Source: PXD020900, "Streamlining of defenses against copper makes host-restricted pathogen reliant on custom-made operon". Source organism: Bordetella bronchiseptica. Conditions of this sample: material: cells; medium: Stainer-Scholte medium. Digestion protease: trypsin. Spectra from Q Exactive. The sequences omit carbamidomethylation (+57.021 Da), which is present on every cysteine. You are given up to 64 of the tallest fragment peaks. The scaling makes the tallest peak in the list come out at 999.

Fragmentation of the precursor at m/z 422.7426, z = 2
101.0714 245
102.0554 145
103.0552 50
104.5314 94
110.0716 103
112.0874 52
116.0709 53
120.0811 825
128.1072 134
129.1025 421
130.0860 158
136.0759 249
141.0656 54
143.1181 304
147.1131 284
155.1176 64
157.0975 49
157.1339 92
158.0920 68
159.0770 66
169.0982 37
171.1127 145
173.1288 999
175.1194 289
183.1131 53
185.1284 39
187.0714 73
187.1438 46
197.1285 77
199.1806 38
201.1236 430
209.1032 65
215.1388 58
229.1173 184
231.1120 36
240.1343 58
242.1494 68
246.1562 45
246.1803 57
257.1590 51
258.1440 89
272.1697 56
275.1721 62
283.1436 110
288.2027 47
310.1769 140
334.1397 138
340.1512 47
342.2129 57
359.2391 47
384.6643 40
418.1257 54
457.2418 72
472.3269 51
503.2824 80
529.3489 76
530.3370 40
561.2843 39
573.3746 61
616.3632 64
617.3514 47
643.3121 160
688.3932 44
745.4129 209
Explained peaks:
y1: 147.1131
y2: 275.1721
y4: 503.2824
y5: 616.3632
y6: 745.4129
b2: 229.1173
y1-18: 129.1025
y1-17: 130.0860
y2-18: 257.1590
y2-17: 258.1440
a2: 201.1236
imm. Q: 101.0714
imm. E: 102.0554
Best candidate: VEIDLQK
How sure: fairly high, 95%
Chemical formula: C37H65N9O13 | Calculated mass: 843.4702 Da | Precursor mass error: +0.5 ppm | Share of listed intensity explained: 30% | Bond coverage: 5 of 6 | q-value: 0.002 | Precursor neutral mass: 843.471 Da | Order not fixed by the main ion series: D4-L5